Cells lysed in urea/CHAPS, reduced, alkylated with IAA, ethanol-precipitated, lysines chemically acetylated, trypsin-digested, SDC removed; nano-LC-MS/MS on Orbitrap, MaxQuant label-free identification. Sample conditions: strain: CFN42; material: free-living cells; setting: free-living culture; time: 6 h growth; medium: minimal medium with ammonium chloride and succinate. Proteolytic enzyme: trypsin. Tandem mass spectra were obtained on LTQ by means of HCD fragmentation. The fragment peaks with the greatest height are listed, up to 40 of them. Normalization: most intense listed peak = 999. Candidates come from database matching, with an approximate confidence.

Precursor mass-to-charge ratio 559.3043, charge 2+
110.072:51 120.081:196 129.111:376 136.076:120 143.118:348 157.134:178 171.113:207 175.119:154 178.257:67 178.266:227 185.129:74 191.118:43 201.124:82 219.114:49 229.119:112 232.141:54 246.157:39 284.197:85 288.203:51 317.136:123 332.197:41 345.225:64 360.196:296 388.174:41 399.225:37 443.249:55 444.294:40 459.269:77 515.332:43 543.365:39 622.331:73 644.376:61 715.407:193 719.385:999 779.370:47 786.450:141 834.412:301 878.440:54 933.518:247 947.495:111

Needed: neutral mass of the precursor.
Applying (m/z − 1.00728) × 2 yields 1116.594 Da.

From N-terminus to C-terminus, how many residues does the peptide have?
10 residues long.

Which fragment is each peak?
{"immonium Y": 136.076, "a2": 143.118, "b2": 171.113, "y1": 175.119, "LD-28 internal": 201.124, "LD internal": 229.119, "y2": 232.141, "b3": 284.197, "y3": 345.225, "y6^2+": 360.196, "b4": 399.225, "y4": 459.269, "y5": 622.331, "y6": 719.385, "y7": 834.412, "y8": 947.495}

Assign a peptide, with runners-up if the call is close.
GLLDPYNIGR
Chance of being right: 0.99

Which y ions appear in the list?
y1, y2, y3, y4, y5, y6, y7 and y8.

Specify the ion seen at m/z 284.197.
The peak at m/z 284.197 is assigned to b3, which represents the first 3 residues (GLL), charge 1+.